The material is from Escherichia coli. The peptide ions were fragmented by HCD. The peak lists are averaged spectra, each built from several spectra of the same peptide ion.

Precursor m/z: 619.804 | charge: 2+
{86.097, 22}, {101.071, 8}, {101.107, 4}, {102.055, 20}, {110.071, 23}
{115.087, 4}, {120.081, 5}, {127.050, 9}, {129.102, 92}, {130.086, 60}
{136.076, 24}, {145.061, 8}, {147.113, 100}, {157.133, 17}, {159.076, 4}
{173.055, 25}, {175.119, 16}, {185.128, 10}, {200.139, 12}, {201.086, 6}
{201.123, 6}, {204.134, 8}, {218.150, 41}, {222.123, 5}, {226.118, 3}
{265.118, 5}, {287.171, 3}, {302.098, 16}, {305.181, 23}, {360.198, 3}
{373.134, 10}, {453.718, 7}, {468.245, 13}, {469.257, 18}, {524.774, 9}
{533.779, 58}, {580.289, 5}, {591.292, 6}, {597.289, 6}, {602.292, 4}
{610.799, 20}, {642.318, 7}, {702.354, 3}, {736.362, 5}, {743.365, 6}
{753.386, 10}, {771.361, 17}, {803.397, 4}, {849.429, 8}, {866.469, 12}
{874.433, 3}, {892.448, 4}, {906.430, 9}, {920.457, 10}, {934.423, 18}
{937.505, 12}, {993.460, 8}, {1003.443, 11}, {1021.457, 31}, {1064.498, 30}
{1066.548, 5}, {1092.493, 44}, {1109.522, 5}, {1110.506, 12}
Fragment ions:
mz,ion
147.113,y1
218.150,y2
305.181,y3
468.245,y4
597.289,y5
753.386,y6
866.469,y7
937.505,y8
469.257,y8²⁺
1066.548,y9
533.779,y9²⁺
591.292,y10²⁺
173.055,b2
302.098,b3
373.134,b4
642.318,b6
771.361,b7
934.423,b8
1021.457,b9
1092.493,b10
129.102,y1-H2O
130.086,y1-NH3
200.139,y2-H2O
201.123,y2-NH3
287.171,y3-H2O
736.362,y6-NH3
524.774,y9-H2O²⁺
1003.443,b9-H2O
145.061,a2
743.365,a7
906.430,a8
993.460,a9
1064.498,a10
610.799,p-H2O²⁺
157.133,int. AL-CO
159.076,int. SA
185.128,int. AL
201.086,int. EA
86.097,Imm-L/I
101.107,Imm-K
102.055,Imm-E
136.076,Imm-Y
Sequences that fit: {"GDEALREYSAK": 0.99}
Mods: none
Explained intensity: 85%
Backbone bonds with an ion: 10 of 10
Order not fixed by the main ion series: none